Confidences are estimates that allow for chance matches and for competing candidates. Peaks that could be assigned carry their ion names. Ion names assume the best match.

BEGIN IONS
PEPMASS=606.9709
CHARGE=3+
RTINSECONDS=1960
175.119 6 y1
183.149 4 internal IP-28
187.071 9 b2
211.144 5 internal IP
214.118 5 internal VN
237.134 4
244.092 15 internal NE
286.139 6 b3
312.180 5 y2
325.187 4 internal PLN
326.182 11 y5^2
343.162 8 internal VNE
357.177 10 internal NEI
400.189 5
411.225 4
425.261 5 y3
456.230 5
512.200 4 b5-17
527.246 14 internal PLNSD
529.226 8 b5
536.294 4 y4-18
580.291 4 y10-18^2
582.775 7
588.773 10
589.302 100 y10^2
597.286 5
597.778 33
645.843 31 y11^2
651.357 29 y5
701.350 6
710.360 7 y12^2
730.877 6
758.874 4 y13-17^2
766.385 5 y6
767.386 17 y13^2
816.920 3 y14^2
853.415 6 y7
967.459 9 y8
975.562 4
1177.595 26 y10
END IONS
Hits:
1) ADVNEIPLNSDPEIHR | 99%
Bond coverage: 12 of 15; Stretches of unproven order: A1-D2, P7-L8, P12-E13

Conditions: Acquired with HCD fragmentation. Sample: chemically synthesised peptides.